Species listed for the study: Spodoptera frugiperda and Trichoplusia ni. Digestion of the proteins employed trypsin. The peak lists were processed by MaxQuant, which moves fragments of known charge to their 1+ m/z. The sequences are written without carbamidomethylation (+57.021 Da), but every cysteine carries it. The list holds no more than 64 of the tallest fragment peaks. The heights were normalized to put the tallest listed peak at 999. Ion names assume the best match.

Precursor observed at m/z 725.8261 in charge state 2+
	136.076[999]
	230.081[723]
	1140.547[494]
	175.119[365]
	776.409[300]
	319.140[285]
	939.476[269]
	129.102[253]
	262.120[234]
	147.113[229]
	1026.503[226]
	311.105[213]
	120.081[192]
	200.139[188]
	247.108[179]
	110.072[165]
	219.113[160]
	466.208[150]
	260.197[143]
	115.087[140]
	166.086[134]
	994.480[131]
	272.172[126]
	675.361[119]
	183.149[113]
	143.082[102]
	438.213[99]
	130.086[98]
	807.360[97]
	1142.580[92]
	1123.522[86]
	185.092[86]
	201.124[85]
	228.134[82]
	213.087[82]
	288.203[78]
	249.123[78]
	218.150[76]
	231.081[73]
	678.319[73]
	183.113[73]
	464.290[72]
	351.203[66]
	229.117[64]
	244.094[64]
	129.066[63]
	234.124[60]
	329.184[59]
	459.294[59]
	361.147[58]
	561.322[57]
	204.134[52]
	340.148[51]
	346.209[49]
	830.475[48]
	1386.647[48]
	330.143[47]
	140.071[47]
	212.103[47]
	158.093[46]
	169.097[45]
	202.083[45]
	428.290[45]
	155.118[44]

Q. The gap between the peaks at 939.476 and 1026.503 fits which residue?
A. The residue matching the gap of 87.027 is serine (S), residue mass 87.032.

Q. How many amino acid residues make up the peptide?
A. It contains 11 residues.

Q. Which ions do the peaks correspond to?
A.
| m/z | ion |
|---|---|
| 175.119 | y1+ |
| 288.203 | y2+ |
| 561.322 | y4+ |
| 675.361 | y5+ |
| 776.409 | y6+ |
| 939.476 | y7+ |
| 1026.503 | y8+ |
| 1140.547 | y9+ |
| 311.105 | b2+ |
| 158.093 | y1-NH3+ |
| 1123.522 | y9-NH3+ |
| 247.108 | b2-CH4SO+ |
| 136.076 | imm. Y |

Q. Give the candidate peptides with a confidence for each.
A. YM(ox)NSYTNCLLR (almost certain)